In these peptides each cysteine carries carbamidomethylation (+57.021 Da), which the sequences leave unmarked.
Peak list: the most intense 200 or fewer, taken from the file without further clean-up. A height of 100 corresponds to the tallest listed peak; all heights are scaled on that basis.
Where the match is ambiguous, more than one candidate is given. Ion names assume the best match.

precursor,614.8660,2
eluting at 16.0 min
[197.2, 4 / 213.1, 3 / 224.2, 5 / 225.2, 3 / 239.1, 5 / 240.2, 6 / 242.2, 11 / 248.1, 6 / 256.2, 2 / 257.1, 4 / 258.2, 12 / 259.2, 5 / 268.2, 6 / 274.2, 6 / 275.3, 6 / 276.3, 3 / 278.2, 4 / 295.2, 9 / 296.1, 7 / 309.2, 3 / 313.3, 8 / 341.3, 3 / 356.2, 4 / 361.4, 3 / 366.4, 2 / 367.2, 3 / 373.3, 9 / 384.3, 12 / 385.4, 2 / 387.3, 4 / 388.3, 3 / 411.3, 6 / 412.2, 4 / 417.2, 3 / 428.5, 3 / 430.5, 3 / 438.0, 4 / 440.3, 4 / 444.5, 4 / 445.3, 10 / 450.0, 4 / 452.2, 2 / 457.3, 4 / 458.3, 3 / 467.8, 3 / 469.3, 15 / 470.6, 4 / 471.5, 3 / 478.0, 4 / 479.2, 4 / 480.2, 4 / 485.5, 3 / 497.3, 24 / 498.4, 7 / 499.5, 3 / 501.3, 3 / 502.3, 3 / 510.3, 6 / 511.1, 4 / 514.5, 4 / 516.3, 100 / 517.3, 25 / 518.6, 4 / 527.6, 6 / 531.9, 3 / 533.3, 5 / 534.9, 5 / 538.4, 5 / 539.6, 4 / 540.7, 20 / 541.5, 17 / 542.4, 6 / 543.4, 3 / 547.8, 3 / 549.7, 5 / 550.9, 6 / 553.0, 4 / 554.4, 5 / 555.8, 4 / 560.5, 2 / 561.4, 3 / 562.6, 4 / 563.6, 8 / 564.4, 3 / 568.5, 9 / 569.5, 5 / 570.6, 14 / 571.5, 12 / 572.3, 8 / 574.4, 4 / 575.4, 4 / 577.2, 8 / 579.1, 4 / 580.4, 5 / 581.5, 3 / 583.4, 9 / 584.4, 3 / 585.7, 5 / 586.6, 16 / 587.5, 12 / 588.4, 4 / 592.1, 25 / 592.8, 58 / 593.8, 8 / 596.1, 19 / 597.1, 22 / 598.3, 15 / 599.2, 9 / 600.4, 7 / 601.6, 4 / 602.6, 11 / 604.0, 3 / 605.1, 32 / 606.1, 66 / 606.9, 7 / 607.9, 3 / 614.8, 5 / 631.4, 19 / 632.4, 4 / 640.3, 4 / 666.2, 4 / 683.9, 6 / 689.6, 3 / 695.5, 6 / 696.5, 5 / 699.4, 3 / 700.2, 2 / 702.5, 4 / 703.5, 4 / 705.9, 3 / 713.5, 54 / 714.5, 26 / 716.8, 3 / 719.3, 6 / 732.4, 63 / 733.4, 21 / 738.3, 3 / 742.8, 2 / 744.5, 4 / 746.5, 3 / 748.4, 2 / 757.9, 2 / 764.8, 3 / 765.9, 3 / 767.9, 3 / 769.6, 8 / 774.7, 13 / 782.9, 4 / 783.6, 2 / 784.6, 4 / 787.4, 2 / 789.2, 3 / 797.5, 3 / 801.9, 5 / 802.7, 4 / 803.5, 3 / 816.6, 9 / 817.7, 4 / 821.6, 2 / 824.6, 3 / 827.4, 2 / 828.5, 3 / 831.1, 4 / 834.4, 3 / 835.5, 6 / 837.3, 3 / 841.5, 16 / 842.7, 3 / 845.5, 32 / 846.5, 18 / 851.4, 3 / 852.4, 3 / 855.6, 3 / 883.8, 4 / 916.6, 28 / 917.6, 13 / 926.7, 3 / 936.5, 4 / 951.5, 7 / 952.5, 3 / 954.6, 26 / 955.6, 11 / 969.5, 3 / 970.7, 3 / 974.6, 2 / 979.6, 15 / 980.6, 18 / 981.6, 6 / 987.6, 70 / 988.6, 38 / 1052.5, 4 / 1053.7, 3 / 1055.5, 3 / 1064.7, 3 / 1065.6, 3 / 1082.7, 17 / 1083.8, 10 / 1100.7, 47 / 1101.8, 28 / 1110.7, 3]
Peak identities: 224.2 = b2-H2O, 242.2 = b2, 258.2 = y2-NH3, 275.3 = y2, 295.2 = b3-H2O, 313.3 = b3, 367.2 = b4-NH3, 384.3 = b4, 385.4 = b4 isotope, 445.3 = y4, 497.3 = b5, 516.3 = y5, 517.3 = y5 isotope, 580.4 = b6-H2O, 606.1 = parent-H2O++, 631.4 = y6, 632.4 = y6 isotope, 695.5 = b7-H2O, 713.5 = b7, 714.5 = b7 isotope, 732.4 = y7, 733.4 = y7 isotope, 784.6 = b8, 841.5 = b9, 842.7 = b9 isotope, 845.5 = y8, 846.5 = y8 isotope, 916.6 = y9, 917.6 = y9 isotope, 936.5 = b10-H2O, 954.6 = b10, 955.6 = b10 isotope, 987.6 = y10, 988.6 = y10 isotope, 1065.6 = b11-NH3, 1082.7 = b11, 1083.8 = b11 isotope, 1100.7 = y11, 1101.8 = y11 isotope
Leading candidate: KLAALTDAGIQK
ID confidence: 99%
Modifications: none | Precursor mass error: -1.0 ppm | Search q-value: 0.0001 | From protein: Uncharacterized protein (28H13.155, Q586X8) | Observed mass: 1227.717 Da | Residues whose order the peaks leave open: none

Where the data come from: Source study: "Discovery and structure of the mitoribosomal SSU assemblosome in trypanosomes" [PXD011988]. The sample was obtained from Trypanosoma brucei brucei TREU927. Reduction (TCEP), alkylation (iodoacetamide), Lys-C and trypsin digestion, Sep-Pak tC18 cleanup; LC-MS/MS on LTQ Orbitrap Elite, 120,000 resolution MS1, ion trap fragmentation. Sample conditions: strain: TREU927; material: affinity-purified mitoribosomal small subunit assembly intermediate. Peptides were produced with trypsin as the protease. MS used: LTQ Orbitrap Elite. MS2 resolution: low (0.5 m/z tolerance).